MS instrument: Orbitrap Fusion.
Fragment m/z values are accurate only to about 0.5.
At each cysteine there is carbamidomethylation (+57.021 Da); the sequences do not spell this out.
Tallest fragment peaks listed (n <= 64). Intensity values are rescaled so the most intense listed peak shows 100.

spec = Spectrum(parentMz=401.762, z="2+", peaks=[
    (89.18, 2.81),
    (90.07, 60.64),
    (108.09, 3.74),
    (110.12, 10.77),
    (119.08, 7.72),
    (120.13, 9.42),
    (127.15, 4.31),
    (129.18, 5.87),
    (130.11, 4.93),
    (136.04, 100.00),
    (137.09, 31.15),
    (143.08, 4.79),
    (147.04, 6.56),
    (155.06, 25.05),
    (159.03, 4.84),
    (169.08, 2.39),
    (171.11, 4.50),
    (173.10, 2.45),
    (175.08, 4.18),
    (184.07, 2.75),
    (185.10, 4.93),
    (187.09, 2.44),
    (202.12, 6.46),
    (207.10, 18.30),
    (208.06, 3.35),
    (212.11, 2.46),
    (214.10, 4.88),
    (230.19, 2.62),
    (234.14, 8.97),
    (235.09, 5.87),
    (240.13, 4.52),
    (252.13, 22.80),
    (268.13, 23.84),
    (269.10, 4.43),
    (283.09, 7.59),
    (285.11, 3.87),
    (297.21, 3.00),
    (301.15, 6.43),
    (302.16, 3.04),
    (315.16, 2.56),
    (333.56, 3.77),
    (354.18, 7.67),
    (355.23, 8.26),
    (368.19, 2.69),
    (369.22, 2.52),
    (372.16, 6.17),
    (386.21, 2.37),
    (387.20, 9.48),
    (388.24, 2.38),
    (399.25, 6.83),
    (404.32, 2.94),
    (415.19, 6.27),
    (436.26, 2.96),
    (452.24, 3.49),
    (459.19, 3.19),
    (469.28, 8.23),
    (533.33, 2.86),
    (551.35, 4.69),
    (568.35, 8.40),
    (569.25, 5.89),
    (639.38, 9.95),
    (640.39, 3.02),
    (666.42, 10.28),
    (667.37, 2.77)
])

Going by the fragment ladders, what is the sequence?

Precursor m/z 401.762, charge 2+, neutral mass 801.509 Da.

Beginning at water plus a proton (19.018), read the y ions from the C-terminus:
y? 155.06: +136.04 = a gap (residues unknown)
y? 252.13: +97.07 = P
y? 399.25: +147.12 = F
y? 666.42: +267.17 = a gap (residues unknown)
Delta mass, final y ion to intact peptide (MH+): 136.10 = a gap (residues unknown)

b ions: N-terminus first, starting mass one proton (1.007):
b? 234.14: +233.13 = a gap (residues unknown)
b? 404.32: +170.18 = a gap (could be A + V, or G + L/I, in either order)
b? 551.35: +147.03 = F
Between the last b ion and the whole peptide (MH+ - H2O): 233.16 = a gap (residues unknown)

From b 234.14, y 666.42 and the neutral mass: 97.04 = P

From these steps alone: [gap 136.10]P[gap 170.18]FP[gap 136.04].

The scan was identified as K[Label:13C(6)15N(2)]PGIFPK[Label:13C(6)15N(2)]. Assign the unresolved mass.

K[Label:13C(6)15N(2)] weighs 136.109, for the gap of 136.10.
GI weighs 170.106, for the gap of 170.18.
K[Label:13C(6)15N(2)] weighs 136.109, for the gap of 136.04.
The peptide's calculated mass is 801.508 Da.

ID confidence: 98%
Annotated peaks:
155.06	y1+
252.13	y2+
399.25	y3+
666.42	y6+
234.14	b2+
404.32	b4+
551.35	b5+
386.21	b4-H2O+
387.20	b4-NH3+
533.33	b5-H2O+
120.13	imm. F
388.24	b4-NH3+ isotope
667.37	y6+ isotope